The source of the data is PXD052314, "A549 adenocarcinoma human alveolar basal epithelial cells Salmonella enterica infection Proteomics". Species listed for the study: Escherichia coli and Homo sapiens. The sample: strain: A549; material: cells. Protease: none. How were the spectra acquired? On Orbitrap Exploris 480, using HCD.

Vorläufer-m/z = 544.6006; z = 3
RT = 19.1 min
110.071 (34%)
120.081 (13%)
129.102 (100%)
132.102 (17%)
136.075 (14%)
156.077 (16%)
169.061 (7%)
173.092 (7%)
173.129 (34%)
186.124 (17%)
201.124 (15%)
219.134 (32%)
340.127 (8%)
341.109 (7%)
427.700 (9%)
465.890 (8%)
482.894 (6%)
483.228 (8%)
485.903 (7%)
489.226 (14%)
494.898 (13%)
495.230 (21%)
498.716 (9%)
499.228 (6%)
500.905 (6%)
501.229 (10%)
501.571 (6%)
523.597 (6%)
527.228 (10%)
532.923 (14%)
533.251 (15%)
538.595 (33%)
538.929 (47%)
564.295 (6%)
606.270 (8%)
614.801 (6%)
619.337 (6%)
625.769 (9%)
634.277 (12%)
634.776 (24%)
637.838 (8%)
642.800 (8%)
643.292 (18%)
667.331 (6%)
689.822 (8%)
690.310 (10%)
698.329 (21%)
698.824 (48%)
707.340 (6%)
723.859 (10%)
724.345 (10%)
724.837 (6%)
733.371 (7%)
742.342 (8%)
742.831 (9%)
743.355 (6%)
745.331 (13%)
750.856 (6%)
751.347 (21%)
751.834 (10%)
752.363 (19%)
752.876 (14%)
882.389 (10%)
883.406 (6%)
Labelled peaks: {"y1": 132.102, "y2": 219.134, "y7": 619.337, "y8": 733.371, "y11++": 564.295, "y12++": 637.838, "y14++": 723.859, "y15++": 752.363, "b13++": 643.292, "b14++": 707.340, "b15++": 750.856, "y2-H2O": 201.124, "y15-H2O++": 743.355, "b2-NH3": 169.061, "b4-H2O": 340.127, "b4-NH3": 341.109, "b7-NH3": 745.331, "b8-NH3": 882.389, "b9-NH3++": 498.716, "b10-NH3++": 527.228, "b12-NH3++": 606.270, "b13-H2O++": 634.277, "b13-NH3++": 634.776, "b14-H2O++": 698.329, "b14-NH3++": 698.824, "b15-NH3++": 742.342, "precursor-H2O+++": 538.595, "precursor-NH3+++": 538.929, "GK internal": 186.124, "immonium H": 110.071, "immonium F": 120.081}
Sequences that fit:
1. QGGDFTRHNGTGGKSI	0.99
Theoretical neutral mass: 1630.7812 Da
Precursor mass error: -0.7 ppm
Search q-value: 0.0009
Taxon: Homo sapiens
Precursor neutral mass: 1630.780 Da